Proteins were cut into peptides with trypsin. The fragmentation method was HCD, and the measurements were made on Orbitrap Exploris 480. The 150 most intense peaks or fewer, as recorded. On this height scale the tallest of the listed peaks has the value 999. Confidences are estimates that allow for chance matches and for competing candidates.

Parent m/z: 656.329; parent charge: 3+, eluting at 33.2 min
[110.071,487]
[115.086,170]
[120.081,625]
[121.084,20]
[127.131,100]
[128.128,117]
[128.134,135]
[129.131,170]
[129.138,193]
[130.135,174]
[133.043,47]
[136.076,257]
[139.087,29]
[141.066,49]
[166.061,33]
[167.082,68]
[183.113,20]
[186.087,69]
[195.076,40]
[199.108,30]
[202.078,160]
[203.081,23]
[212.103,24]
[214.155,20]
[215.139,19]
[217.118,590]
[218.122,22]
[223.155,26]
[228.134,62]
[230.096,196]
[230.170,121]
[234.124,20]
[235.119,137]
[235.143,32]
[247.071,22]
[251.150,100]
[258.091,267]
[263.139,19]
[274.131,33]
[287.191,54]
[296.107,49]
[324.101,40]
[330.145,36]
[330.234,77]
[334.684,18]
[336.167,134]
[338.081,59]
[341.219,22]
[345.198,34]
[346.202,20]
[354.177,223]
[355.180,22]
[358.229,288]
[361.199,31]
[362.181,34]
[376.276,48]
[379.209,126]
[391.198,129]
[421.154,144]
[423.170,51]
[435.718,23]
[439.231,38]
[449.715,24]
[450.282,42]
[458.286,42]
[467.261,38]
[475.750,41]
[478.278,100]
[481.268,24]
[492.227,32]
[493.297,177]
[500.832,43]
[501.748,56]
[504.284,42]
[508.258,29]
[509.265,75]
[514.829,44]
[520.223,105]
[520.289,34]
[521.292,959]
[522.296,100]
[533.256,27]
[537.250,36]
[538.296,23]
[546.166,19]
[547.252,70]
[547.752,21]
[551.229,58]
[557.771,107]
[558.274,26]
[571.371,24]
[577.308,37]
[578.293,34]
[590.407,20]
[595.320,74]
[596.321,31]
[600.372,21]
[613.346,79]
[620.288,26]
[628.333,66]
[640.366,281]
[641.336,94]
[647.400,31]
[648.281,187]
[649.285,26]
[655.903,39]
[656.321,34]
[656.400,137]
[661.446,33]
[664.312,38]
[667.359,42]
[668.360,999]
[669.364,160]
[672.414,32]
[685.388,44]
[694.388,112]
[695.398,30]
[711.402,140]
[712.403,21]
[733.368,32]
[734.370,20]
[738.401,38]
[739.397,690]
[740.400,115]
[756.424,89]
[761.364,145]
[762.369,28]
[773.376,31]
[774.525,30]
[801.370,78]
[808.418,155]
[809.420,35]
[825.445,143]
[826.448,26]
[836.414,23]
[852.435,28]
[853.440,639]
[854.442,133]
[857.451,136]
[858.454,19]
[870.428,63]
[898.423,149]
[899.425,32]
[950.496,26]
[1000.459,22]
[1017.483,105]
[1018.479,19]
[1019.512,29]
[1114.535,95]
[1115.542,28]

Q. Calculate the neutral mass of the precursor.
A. 1965.965 Da, which is the difference m/z − 1.00728 multiplied by 3.

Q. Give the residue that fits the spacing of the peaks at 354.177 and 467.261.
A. Taking the difference yields 113.084, in agreement with leucine or isoleucine (L/I), residue mass 113.084.

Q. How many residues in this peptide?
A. Residues: 15.

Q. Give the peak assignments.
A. 217.12 (y2), 354.18 (y3), 467.26 (y4), 595.32 (y5), 694.39 (y6), 857.45 (y7), 1017.48 (y8), 1114.54 (y9), 557.77 (y9(2+)), 537.25 (y13(3+)), 287.19 (b1), 358.23 (b2), 521.29 (b3), 668.36 (b4), 739.40 (b5), 853.44 (b6), 950.50 (b7), 199.11 (y2-H2O), 336.17 (y3-H2O), 577.31 (y5-H2O), 578.29 (y5-NH3), 1000.46 (y8-NH3), 836.41 (b6-NH3), 330.23 (a2), 493.30 (a3), 640.37 (a4), 711.40 (a5), 825.45 (a6), 186.09 (internal AN), 212.10 (internal NP), 223.16 (internal IH-CO), 228.13 (internal VQ), 230.10 (internal PC[+57.0215]-CO), 235.12 (internal HP), 235.14 (internal YV-CO), 251.15 (internal IH), 258.09 (internal PC[+57.0215]), 263.14 (internal YV), 296.11 (internal C[+57.0215]Y-CO), 324.10 (internal C[+57.0215]Y), 341.22 (internal VQI), 379.21 (internal QIH), 391.20 (internal YVQ), 421.15 (internal PC[+57.0215]Y), 423.17 (internal C[+57.0215]YV), 478.28 (internal VQIH), 504.28 (internal YVQI), 520.22 (internal PC[+57.0215]YV), 551.23 (internal C[+57.0215]YVQ), 648.28 (internal PC[+57.0215]YVQ), 761.36 (internal PC[+57.0215]YVQI), 110.07 (immonium H), 120.08 (immonium F), 133.04 (immonium C(cam)), 136.08 (immonium Y), 230.17 (cleaved tag), 127.13 (reporter ion), 128.13 (reporter ion), 128.13 (reporter ion), 129.13 (reporter ion), 129.14 (reporter ion), 130.14 (reporter ion), 121.08 (immonium F M+1), 218.12 (y2 M+1), 355.18 (y3 M+1), 522.30 (b3 M+1), 558.27 (y9(2+) M+1), 596.32 (y5 M+1), 649.29 (internal PC[+57.0215]YVQ M+1), 669.36 (b4 M+1), 695.40 (y6 M+1), 712.40 (a5 M+1), 740.40 (b5 M+1), 762.37 (internal PC[+57.0215]YVQI M+1), 826.45 (a6 M+1), 854.44 (b6 M+1), 858.45 (y7 M+1), 1018.48 (y8 M+1), 1115.54 (y9 M+1)

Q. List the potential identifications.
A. [+229.1629]-GAYFANPC[+57.0215]YVQIHPT (secure, 99%)